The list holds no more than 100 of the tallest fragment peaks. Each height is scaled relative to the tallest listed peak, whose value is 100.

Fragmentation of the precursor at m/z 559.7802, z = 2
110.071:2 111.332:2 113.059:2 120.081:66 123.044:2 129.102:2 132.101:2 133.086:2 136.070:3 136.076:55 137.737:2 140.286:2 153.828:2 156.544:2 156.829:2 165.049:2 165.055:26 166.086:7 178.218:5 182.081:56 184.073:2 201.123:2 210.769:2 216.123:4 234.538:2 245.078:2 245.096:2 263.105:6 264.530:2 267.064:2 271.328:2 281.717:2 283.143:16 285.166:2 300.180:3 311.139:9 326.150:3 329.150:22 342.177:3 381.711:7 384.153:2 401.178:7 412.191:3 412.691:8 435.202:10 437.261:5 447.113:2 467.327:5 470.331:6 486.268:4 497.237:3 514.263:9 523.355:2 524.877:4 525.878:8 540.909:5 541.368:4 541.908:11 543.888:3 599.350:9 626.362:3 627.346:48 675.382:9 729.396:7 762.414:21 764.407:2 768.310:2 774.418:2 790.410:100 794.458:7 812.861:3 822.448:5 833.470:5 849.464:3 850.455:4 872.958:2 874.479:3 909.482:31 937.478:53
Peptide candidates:
#1 DERLIYFY (99%)
Modifications: none
Chemical formula: C54H75N11O15
Calculated mass: 1117.5444 Da
From protein: Vascular endothelial growth factor receptor 3 (FLT4, P35916)
Taxon: Homo sapiens
Neutral mass: 1117.546 Da
Residues whose order the peaks leave open: D1-E2
Peaks accounted for: F immonium 120.081, Y immonium 136.076, y1 182.081, b2 245.078, y2-H2O 311.139, y2 329.150, b3-NH3 384.153, b3 401.178, a4 486.268, b4-NH3 497.237, b4 514.263, a5 599.350, b5 627.346, a6 762.414, b6 790.410, y6 874.479, a7 909.482, b7 937.478

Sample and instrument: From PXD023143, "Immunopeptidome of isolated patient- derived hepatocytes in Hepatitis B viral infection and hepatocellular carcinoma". The sample derives from Homo sapiens. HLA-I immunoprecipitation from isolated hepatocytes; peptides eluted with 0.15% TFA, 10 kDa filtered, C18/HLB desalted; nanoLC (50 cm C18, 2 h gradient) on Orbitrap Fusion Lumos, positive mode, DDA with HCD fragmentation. Enzyme: none (no digestion step). MS2 spectra: HCD, acquired on Orbitrap Fusion Lumos.